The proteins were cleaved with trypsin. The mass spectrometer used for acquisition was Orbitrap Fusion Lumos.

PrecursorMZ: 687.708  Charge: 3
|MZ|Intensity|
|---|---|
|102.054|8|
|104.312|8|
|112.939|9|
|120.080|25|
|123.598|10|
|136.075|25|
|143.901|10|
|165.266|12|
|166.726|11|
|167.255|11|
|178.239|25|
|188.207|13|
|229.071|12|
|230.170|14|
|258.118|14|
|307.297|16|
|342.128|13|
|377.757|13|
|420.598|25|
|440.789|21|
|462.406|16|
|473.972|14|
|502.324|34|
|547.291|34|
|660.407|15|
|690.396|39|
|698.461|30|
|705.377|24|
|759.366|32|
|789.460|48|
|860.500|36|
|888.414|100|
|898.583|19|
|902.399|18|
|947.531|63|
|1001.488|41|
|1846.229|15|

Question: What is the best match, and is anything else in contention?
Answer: (+229.16)-DTTPDELLSAVMTAVLR (99%)

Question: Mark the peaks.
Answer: 690.396 (y6); 789.460 (y7); 860.500 (y8); 947.531 (y9); 547.291 (b3); 759.366 (b5); 888.414 (b6); 1001.488 (b7); 342.128 (internal PDE); 102.054 (imm(E)); 230.170 (intact tag)

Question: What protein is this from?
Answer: acetyl-CoA C-acetyltransferase (ACAA1, A0ABI7WP29), residues 60 to 76.

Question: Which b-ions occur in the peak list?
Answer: b3, b5, b6 and b7.

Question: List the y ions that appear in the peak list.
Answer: y6, y7, y8 and y9.

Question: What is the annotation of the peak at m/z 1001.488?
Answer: The ion at m/z 1001.488 is b7, corresponding to the first 7 residues (DTTPDEL), charge 1+.